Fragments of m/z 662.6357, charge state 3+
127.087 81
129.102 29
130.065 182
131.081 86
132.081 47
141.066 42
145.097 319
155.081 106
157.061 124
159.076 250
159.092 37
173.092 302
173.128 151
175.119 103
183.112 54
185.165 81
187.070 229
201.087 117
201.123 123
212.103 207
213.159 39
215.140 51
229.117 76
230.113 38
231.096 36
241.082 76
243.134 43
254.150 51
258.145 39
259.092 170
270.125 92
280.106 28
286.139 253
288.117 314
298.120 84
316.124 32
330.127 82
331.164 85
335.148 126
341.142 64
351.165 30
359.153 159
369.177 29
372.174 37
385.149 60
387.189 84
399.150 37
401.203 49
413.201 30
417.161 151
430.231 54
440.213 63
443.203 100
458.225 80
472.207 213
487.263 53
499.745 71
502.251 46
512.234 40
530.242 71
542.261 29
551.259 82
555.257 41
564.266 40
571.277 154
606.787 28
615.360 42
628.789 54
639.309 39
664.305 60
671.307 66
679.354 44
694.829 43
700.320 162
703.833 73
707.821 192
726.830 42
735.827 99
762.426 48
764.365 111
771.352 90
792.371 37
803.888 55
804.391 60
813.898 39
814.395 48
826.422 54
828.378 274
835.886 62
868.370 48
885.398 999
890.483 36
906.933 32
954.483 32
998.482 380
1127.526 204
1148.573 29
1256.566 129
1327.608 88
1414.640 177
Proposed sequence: EWSLEEEEQFKTQM(+15.99)R [good, 90%]
Elemental formula: C85H128N22O31S
Measured neutral mass: 1984.885 Da
Order not shown by the fragments: E1-W2, T12-M14
Explained peaks:
mz,ion
175.119,y1
551.259,y4
679.354,y5
826.422,y6
954.483,y7
542.261,y8++
606.787,y9++
671.307,y10++
735.827,y11++
792.371,y12++
835.886,y13++
487.263,y4-CH4SO
615.360,y5-CH4SO
762.426,y6-CH4SO
890.483,y7-CH4SO
1148.573,y9-CH4SO
639.309,y10-CH4SO++
703.833,y11-CH4SO++
726.830,y11-H2O++
803.888,y13-CH4SO++
298.120,b2-H2O
385.149,b3-H2O
159.092,imm. W
804.391,y13-CH4SO++ M+1

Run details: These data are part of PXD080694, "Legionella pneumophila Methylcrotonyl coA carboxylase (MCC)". Organisms in this study: Legionella pneumophila subsp. pneumophila and Legionella pneumophila subsp. pneumophila str. Philadelphia 1. The sample: strain: Philadelphia 1 (ATCC 33152); extract: StrepXT affinity purification, SDS-PAGE gel band. The protein sample was treated with trypsin for digestion. MS used: Orbitrap Exploris 240.